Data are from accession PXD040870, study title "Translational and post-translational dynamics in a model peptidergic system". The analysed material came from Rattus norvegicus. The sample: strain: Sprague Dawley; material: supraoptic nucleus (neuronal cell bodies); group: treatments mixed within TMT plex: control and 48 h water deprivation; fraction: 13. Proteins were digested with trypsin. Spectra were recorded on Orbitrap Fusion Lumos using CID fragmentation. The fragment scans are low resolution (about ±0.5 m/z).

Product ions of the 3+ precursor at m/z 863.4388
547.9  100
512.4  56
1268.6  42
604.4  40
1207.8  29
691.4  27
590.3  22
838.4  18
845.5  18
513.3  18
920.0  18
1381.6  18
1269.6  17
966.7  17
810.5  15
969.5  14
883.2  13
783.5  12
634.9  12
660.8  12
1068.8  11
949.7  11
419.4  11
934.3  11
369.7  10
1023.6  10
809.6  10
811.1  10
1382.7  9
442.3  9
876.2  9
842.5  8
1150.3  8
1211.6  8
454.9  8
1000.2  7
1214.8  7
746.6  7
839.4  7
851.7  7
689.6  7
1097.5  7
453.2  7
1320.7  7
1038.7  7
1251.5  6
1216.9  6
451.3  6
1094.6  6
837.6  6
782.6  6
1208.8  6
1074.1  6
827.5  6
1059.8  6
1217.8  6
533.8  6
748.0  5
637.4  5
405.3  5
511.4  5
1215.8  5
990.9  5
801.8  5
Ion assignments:
m/z 453.2: y3
m/z 590.3: y4
m/z 838.4: y6
m/z 969.5: y7
m/z 1097.5: y8
m/z 1211.6: y9
m/z 1268.6: y10
m/z 634.9: y10^2+
m/z 1381.6: y11
m/z 748.0: y12^2+
m/z 783.5: y13^2+
m/z 1038.7: y18^2+
m/z 1074.1: y19^2+
m/z 442.3: b1
m/z 369.7: b4^2+
m/z 837.6: b5
m/z 419.4: b5^2+
m/z 454.9: b6^2+
m/z 1023.6: b7
m/z 512.4: b7^2+
m/z 1094.6: b8
m/z 547.9: b8^2+
m/z 604.4: b9^2+
m/z 1320.7: b10
m/z 689.6: b11^2+
m/z 746.6: b12^2+
m/z 810.5: b13^2+
m/z 876.2: b14^2+
m/z 949.7: b15^2+
m/z 1000.2: b16^2+
m/z 1068.8: b17^2+
m/z 1150.3: b18^2+
m/z 1251.5: y10-17
m/z 660.8: b10^2+ or y17^3+
m/z 691.4: y5 or y11^2+
m/z 1207.8: b9 or b19^2+
m/z 839.4: y6 M+1
m/z 1269.6: y10 M+1
m/z 1382.7: y11 M+1
Best candidate: [+304.2071]-HAPQVADAILGNQMFTHYDR (very high)
Modifications: a TMTpro tag on the N-terminus | Theoretical neutral mass: 2587.2926 Da | Intensity explained: 75% | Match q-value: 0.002 | Order not fixed by the main ion series: P3-Q4, D19-R20